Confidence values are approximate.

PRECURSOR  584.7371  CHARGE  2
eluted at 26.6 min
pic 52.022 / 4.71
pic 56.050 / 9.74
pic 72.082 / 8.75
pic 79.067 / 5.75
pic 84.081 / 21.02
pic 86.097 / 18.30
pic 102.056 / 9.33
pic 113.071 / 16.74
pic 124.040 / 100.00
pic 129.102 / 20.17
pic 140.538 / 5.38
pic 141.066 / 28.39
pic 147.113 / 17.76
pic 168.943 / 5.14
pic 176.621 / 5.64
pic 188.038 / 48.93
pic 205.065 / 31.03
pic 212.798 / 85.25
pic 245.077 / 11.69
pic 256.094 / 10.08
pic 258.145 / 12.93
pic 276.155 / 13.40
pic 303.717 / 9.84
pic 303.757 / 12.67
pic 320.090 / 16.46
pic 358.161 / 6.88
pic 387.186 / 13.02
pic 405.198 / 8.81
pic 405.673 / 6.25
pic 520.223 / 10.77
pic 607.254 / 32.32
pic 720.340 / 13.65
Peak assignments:
- y1 +K, 147.113
- y2 +E, 276.155
- y3 +E, 405.198
- y4 +D, 520.223
- y5 +S, 607.254
- y6 +L, 720.340
- b2 +GM[Oxidation], 205.065
- b3 +D, 320.090
- y1-18, 129.102
- y2-18, 258.145
- y3-18, 387.186
- b2-64, 141.066
- b3-64, 256.094
- internal DEL, 358.161
- K-17 immonium, 84.081
- L/I immonium, 86.097
- E immonium, 102.056
Matches:
1) GM[Oxidation]DELSDEEK 99%
Modified residues: oxidation on M2 | Molecular formula: C45H73N11O23S | Theoretical neutral mass: 1167.4601 Da | Mass error: -0.4 ppm | Bond coverage: 8 of 9 | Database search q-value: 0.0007 | Source protein: ATP synthase subunit beta (atpD, A0A3F3H0Q5) | Position in protein: 383-392 | Organism: Fructobacillus tropaeoli | Observed mass: 1167.460 Da | Termini: one end was not made by the enzyme

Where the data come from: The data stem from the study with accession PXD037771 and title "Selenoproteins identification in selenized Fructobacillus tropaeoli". Derived from Fructobacillus tropaeoli. Peptides were generated by digestion with trypsin. Acquisition details: instrument Q Exactive HF, fragmentation HCD.